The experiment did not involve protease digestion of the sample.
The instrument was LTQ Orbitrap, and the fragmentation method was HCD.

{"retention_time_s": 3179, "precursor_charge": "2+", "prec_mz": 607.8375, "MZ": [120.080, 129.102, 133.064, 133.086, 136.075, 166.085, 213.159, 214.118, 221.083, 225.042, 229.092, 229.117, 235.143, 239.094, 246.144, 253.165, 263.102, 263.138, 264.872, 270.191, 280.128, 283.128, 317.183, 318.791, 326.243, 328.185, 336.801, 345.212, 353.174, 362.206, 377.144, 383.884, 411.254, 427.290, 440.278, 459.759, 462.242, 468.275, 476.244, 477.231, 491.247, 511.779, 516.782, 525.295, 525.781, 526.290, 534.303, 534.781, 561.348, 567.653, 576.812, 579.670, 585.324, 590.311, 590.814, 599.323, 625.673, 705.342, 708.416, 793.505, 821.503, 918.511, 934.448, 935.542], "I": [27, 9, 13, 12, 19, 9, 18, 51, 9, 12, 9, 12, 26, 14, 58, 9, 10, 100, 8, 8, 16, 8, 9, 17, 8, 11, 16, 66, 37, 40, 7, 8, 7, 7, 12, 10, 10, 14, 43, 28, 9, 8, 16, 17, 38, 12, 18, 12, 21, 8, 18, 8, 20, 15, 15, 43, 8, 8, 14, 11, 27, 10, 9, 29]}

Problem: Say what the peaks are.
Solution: imm. F = 120.080, imm. Y = 136.075, y1 = 166.085, b2-NH3 = 253.165, y2-NH3 = 263.102, b2 = 270.191, y2 = 280.128, y3-NH3 = 377.144, b6(2+) = 411.254, b7-NH3(2+) = 459.759, b7(2+) = 468.275, b8-NH3(2+) = 516.782, b8(2+) = 525.295, b4 = 561.348, precursor-NH3(2+) = 599.323, b5 = 708.416, a6 = 793.505, b6 = 821.503, b7-NH3 = 918.511, b7 = 935.542

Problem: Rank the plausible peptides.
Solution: LRYKFLNNF (99%)

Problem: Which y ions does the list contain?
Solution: y1 and y2.

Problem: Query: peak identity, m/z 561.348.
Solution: At m/z 561.348 the ion is b4, which denotes the first 4 residues (LRYK), charge 1+.